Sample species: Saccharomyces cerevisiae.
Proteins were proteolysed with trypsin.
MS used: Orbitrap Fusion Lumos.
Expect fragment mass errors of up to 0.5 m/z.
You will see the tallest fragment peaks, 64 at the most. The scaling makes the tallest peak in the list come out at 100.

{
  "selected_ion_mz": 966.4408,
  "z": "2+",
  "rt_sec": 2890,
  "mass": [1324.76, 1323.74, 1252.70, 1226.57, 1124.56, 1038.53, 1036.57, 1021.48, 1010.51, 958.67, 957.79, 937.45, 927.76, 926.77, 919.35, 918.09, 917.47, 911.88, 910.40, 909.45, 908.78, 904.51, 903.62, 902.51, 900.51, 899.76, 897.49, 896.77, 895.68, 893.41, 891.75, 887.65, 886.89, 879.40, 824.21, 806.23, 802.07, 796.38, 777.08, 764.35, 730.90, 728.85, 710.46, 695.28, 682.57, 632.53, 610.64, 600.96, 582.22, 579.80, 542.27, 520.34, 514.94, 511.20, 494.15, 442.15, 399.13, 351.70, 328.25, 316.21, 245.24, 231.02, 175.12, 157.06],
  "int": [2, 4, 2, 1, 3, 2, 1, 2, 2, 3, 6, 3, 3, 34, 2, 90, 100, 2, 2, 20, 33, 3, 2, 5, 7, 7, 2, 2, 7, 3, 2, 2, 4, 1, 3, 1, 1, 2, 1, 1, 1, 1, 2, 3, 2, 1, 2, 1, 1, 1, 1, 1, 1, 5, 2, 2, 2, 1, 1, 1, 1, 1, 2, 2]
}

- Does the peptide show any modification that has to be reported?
  Yep: phosphorylation on S5.

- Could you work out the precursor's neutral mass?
  (m/z − 1.00728) × 2 = 1930.867 Da.

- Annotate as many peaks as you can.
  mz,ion
175.12,y1 +R
695.28,y7
897.49,y9 +TT
1124.56,y11 +NL
1323.74,y13 +AQ
157.06,y1-H2O
511.20,b5-H3PO4
582.22,b6-H3PO4
710.46,b7-H3PO4
824.21,b8-H3PO4
904.51,b8-H2O
937.45,b9-H3PO4
1038.53,b10-H3PO4
1226.57,b12-H3PO4
917.47,p-H3PO4^2

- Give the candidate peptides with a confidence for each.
  #1 RGNNS[+79.9663]AQNLTTSSSTASR: firm, 99%

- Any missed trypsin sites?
  Uncut after R1; total 1.